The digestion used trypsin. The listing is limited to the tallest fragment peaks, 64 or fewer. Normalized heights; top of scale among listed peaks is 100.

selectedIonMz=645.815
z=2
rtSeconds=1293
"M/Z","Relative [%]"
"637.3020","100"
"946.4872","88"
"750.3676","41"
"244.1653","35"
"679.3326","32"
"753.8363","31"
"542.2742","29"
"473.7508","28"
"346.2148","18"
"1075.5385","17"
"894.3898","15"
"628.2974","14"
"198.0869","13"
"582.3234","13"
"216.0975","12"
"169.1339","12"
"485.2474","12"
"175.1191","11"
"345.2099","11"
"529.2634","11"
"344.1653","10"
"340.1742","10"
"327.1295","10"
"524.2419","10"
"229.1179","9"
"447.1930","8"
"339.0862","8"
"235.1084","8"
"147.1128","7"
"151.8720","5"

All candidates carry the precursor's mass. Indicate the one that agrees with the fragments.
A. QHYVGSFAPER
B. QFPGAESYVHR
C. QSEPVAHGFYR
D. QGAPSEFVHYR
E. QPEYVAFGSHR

Option: C; peptide: QSEPVAHGFYR. The b and y ions that match come to 1 for A, 1 for B, 10 for C, 1 for D and 1 for E.

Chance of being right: 99%
Annotation:
y1: 175.12
b2-H2O: 198.09
b2: 216.10
b3-H2O: 327.13
y5++: 340.17
y8++: 473.75
y3: 485.25
b5-NH3: 524.24
y9-H2O++: 529.26
y4: 542.27
parent-NH3++: 637.30
y5: 679.33
y6: 750.37
y8: 946.49
y9: 1075.54